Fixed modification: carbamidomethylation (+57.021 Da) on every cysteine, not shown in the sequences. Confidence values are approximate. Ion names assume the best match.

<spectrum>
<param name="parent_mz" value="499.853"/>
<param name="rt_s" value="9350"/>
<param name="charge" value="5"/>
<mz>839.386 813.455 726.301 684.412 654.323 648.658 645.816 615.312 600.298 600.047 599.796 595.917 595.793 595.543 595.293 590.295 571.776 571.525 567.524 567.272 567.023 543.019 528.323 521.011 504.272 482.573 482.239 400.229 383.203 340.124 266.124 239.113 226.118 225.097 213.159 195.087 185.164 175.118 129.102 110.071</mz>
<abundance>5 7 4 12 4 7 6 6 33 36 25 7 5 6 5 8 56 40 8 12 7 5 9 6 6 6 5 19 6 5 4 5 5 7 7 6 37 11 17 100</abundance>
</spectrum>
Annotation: 175.118 y1 +R | 400.229 y3 +PQ | 528.323 y4 +K | 684.412 y6 +GV | 813.455 y7 +E | 504.272 y9++ +GH | 590.295 y11++ +GN[Deamidated] | 654.323 y12++ +Q | 482.239 y13+++ +H | 648.658 y18+++ | 213.159 b2 +VI | 839.386 b8 | 383.203 y3-NH3 | 645.816 y12-NH3++ | 185.164 a2 | 195.087 GH internal | 225.097 SH internal | 226.118 PQ internal | 239.113 HT internal | 266.124 HQ internal | 340.124 DSH internal | 110.071 Imm-H | 482.573 y13+++ isotope
Candidate peptides:
1. VIDSHTGEVLHQGN[Deamidated]GHEGVKPQR (confidence 0.95)
Mods: deamidation on N14; Molecular formula: C105H167N35O36; Explained intensity: 51%; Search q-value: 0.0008

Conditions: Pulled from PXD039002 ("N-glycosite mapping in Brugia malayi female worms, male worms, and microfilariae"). Sampled organism(s): Brugia malayi. Sample conditions: material: whole worms; time: adult male; treatment: PNGase F deglycosylation in 18O water; extract: total tryptic peptides (no enrichment). Proteins were subjected to digestion with trypsin. Source instrument: Q Exactive.